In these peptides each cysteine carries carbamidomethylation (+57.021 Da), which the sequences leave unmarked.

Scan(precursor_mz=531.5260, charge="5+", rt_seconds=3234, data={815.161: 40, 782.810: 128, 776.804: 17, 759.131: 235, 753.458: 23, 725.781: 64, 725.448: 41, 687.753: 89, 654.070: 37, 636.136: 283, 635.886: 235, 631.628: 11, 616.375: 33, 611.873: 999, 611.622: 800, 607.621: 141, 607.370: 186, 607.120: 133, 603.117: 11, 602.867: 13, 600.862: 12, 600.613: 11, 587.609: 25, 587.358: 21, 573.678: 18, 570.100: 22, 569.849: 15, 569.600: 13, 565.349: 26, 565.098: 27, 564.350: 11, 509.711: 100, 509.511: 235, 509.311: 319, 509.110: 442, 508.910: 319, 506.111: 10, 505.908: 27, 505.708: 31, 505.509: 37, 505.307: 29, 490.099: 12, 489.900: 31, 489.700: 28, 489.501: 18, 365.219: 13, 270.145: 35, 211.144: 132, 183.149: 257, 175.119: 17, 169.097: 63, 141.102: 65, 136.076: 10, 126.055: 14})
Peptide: LPPATLTLKQFVRRQQVLLLYR
Certainty: strong, 90%
PTMs: none
Calculated monoisotopic mass: 2652.5955 Da
Mass error: -0.7 ppm
Explained intensity: 42%
Cleavages seen: 11 of 21
Protein's organism: Homo sapiens
Fragment ions:
| m/z | ion |
|---|---|
| 175.119 | y1 |
| 564.350 | y4 |
| 573.678 | y13^3+ |
| 616.375 | y14^3+ |
| 654.070 | y15^3+ |
| 687.753 | y16^3+ |
| 725.448 | y17^3+ |
| 759.131 | y18^3+ |
| 782.810 | y19^3+ |
| 815.161 | y20^3+ |
| 489.501 | y20^5+ |
| 508.910 | y21^5+ |
| 211.144 | b2 |
| 183.149 | a2 |
| 136.076 | immonium Y |
| 489.700 | y20^5+ M+1 |
| 489.900 | y20^5+ M+2 |
| 490.099 | y20^5+ M+3 |
| 509.110 | y21^5+ M+1 |
| 509.311 | y21^5+ M+2 |
| 509.511 | y21^5+ M+3 |
| 725.781 | y17^3+ M+1 |

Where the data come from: Organism(s): Homo sapiens. Proteins were proteolysed with trypsin. Ion dissociation was performed by HCD.